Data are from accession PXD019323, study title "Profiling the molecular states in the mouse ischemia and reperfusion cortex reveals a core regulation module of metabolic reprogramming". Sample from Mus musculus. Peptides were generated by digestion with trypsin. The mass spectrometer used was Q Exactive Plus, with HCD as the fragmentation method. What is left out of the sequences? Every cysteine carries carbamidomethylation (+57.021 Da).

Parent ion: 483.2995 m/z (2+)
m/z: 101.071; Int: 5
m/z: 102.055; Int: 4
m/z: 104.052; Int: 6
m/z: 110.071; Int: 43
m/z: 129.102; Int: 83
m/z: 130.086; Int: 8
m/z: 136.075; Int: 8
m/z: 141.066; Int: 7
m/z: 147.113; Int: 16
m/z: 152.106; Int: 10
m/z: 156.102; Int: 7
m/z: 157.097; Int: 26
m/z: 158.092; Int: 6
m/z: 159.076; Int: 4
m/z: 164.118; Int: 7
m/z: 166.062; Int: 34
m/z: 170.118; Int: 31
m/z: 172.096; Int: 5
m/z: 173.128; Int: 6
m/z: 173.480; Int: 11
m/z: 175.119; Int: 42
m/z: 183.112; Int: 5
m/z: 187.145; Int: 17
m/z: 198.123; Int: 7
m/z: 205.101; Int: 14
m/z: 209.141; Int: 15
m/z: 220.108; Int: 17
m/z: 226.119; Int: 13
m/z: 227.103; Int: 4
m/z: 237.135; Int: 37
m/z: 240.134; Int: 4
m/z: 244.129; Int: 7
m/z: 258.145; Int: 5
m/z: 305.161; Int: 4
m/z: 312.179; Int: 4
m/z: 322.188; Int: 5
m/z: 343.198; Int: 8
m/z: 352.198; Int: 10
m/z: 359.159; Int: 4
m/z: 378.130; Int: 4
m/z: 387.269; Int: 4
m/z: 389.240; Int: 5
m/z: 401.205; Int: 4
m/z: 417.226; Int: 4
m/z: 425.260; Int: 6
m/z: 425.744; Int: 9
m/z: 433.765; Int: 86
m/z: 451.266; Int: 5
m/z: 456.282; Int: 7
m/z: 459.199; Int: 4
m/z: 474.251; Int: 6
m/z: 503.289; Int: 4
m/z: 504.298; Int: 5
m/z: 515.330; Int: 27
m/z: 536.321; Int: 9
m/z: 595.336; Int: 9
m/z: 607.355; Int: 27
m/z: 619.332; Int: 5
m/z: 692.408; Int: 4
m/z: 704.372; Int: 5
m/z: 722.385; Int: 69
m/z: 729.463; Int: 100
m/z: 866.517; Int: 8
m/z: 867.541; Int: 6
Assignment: VHK[+86.0368]QLVR, 90%
Modifications: hydroxyisobutyrylation on K3
Calculated mass: 964.5818 Da
Precursor error: +2.7 ppm
Fragment matches: 101.07 Q immonium, 110.07 H immonium, 158.09 y1-NH3, 175.12 y1, 209.14 a2, 237.14 b2, 387.27 y3, 433.77 y6++, 451.27 b3, 456.28 K[+86.0368]QL internal, 515.33 y4, 692.41 b5, 729.46 y5, 866.52 y6